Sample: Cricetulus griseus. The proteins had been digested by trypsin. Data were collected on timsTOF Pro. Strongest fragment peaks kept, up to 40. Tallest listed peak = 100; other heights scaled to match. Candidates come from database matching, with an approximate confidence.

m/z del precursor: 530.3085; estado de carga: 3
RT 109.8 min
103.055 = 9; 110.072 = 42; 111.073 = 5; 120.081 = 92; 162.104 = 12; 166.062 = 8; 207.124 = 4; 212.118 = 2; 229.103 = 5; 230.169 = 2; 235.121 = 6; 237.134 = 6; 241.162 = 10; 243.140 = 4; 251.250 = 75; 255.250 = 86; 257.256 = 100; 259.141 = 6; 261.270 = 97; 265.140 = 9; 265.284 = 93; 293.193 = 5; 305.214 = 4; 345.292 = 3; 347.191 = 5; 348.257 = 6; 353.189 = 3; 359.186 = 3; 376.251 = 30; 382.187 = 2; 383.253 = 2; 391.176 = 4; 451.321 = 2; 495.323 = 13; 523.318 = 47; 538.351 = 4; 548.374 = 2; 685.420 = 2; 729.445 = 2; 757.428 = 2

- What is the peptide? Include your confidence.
  [TMTpro]-AFPHFFSK[TMTpro] (confidence 99%)

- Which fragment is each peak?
  110.072 (immonium H), 120.081 (immonium F), 305.214 (intact tag), 348.257 (a1), 376.251 (b1), 382.187 (internal FPH), 451.321 (y1), 495.323 (a2), 523.318 (b2), 538.351 (y2), 685.420 (y3), 757.428 (b4)

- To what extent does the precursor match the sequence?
  Calculation gives m/z 530.3092, hence an error of -1.4 ppm.